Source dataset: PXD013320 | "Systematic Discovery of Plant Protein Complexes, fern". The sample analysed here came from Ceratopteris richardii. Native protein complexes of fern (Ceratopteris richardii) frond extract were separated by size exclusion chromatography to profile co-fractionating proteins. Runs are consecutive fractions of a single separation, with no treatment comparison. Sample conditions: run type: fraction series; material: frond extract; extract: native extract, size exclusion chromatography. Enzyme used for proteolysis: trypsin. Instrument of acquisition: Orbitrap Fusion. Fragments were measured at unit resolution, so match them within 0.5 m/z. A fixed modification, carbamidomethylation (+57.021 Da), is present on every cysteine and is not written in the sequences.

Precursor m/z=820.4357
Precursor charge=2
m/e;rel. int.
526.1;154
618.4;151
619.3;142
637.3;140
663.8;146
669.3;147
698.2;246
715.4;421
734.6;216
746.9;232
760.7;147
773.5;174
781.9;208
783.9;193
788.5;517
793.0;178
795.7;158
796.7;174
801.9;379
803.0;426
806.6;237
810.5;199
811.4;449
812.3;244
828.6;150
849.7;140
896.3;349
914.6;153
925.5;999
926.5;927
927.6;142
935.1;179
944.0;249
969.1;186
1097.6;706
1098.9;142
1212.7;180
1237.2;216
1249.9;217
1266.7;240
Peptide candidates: {"SQAAANGDPPLTLSGLK": "90%"}
Elemental formula: C70H118N20O25
Precursor error: -0.5 ppm
Matched intensity: 32%
Bonds covered: 4 of 16
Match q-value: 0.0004
Protein: Malonate--CoA ligase (KP509_31G052400, A0A8T2R074)
Residues: 512-528
Protein's organism: Ceratopteris richardii
Marked peaks: {"y9": 925.5, "y11": 1097.6, "precursor-H2O++": 811.4, "b8": 715.4, "b8-NH3": 698.2, "y8-H2O": 810.5, "b6-NH3": 526.1, "y6": 618.4, "y8": 828.6}